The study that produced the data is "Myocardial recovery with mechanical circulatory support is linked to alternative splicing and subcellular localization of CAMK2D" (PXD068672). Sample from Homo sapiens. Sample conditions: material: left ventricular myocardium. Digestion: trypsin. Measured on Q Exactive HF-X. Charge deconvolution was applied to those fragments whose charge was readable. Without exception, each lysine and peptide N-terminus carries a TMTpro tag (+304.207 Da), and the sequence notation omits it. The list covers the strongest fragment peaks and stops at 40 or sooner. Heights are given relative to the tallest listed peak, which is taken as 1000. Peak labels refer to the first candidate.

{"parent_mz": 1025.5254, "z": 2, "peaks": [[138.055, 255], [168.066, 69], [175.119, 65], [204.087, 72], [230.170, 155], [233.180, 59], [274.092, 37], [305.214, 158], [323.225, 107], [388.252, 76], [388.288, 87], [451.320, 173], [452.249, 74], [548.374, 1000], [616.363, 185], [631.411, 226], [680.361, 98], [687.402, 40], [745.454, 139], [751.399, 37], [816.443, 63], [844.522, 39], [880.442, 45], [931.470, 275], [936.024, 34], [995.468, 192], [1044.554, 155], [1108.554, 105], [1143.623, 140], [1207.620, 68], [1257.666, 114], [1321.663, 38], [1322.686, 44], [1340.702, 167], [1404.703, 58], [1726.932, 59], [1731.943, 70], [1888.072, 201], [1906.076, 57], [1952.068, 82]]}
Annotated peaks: {"y1": 451.320, "y2": 548.374, "b1": 452.249, "b3": 680.361, "b4": 751.399, "b5": 880.442, "b6": 995.468, "b7": 1108.554, "b8": 1207.620, "b9": 1321.663, "y3-H3PO4": 631.411, "y4-H3PO4": 745.454, "y5-H3PO4": 844.522, "b3-CH4SO": 616.363, "b4-CH4SO": 687.402, "b5-CH4SO": 816.443, "b6-CH4SO": 931.470, "b7-CH4SO": 1044.554, "b8-CH4SO": 1143.623, "b9-CH4SO": 1257.666, "b10-H3PO4": 1404.703, "tag ion": 305.214}
Proposed peptide: M[Oxidation]LDAEDIVNT[Phospho]PK
Conf.: 99%
Precursor mass error: +0.6 ppm
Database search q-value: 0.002
Precursor neutral mass: 2049.036 Da